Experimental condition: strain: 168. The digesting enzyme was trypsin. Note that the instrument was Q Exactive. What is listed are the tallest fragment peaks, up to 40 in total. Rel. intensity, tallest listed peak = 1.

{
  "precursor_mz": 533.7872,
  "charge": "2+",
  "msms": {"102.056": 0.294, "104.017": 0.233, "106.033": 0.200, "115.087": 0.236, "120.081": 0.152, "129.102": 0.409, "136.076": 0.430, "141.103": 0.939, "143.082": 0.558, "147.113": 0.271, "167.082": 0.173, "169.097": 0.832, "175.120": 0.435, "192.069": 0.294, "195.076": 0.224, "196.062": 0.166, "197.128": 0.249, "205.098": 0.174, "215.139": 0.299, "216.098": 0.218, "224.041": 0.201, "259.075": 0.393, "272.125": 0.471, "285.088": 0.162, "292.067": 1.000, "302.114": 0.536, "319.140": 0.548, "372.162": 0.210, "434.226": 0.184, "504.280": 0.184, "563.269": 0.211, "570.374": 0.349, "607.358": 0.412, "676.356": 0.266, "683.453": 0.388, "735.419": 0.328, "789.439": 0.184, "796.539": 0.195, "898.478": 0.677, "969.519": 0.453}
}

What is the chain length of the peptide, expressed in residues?
The peptide has 9 residues.

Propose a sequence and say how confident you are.
#1 PAYQYAVVR (99%)

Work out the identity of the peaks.
y1: 175.120
y5: 607.358
y6: 735.419
y7: 898.478
y8: 969.519
b2: 169.097
a2: 141.103
imm(Y): 136.076

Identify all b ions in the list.
b2.

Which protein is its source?
Glucose-6-phosphate isomerase (pgi, P80860), residues 249 to 257.

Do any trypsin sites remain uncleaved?
No missed sites.

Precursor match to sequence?
The computed m/z is 533.7876; the error is therefore -0.8 ppm.